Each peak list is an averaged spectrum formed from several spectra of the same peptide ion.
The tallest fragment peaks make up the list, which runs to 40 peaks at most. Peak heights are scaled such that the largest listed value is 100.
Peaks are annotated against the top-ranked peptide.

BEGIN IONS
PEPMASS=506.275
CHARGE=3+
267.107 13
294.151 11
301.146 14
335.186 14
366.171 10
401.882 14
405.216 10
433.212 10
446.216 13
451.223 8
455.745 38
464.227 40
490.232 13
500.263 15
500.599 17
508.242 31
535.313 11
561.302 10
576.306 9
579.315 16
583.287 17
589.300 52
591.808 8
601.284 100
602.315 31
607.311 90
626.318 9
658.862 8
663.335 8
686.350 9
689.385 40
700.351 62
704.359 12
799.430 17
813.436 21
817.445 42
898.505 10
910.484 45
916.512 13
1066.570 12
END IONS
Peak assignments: int HE = 267.107 | int HGV = 294.151 | y5++ = 301.146 | y3+ = 335.186 | int VHE = 366.171 | y11+++ = 401.882 | b4-H2O+ = 433.212 | y4-H2O+ = 446.216 | b4+ = 451.223 | y8++ = 455.745 | y4+ = 464.227 | b5-H2O+ = 490.232 | precursor-H2O+++ = 500.263 | precursor-NH3+++ = 500.599 | b5+ = 508.242 | int PLVHE = 576.306 | a6+ = 579.315 | b6-H2O+ = 589.300 | b11++ = 591.808 | y5+ = 601.284 | y11++ = 602.315 | b6+ = 607.311 | b12-H2O++ = 626.318 | y12++ = 658.862 | int PLVHES = 663.335 | b7-H2O+ = 686.350 | y6+ = 700.351 | b7+ = 704.359 | b8-H2O+ = 799.430 | y7+ = 813.436 | b8+ = 817.445 | b9-H2O+ = 898.505 | y8+ = 910.484 | b9+ = 916.512 | y10+ = 1066.570
Assignment: EALHGVPLVHESTK
Estimated confidence: firm
Molecular formula: C67H109N19O21 | Bond coverage: 10 of 13

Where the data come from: Sample source (organism): Zea mays. The method of fragmentation was CID.